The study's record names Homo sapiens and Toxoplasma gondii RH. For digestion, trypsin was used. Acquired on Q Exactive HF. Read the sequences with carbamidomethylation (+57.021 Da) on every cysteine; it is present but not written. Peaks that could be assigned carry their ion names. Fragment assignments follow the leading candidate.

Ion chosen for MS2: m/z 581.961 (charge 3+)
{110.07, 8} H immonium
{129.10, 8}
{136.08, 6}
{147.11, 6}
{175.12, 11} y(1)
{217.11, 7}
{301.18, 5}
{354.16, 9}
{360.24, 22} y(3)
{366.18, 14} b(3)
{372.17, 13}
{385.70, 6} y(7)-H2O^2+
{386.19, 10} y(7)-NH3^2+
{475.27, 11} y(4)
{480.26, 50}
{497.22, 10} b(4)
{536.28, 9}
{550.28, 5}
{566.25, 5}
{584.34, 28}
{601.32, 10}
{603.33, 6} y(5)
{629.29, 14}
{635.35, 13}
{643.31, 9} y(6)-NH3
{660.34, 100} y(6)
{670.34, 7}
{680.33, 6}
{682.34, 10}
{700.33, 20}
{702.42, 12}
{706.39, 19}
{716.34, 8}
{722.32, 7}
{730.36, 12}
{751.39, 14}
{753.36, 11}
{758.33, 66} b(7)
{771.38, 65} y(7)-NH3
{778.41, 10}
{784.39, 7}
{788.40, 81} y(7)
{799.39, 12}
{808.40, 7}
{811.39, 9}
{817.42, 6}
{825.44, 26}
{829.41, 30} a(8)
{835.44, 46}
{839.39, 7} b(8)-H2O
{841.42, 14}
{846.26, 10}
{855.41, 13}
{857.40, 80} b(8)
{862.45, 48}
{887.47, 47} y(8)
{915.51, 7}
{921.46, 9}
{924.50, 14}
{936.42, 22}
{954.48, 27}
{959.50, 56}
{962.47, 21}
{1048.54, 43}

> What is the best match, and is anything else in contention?
LDHMGFGVVQGQDGKR
Match probability: 99%
Further peaks fit a co-eluting peptide: SNQEAVDFVR (2+, m/z 582.79): y(4) 536.28, y(5) 635.35, y(6) 706.39, y(7) 835.44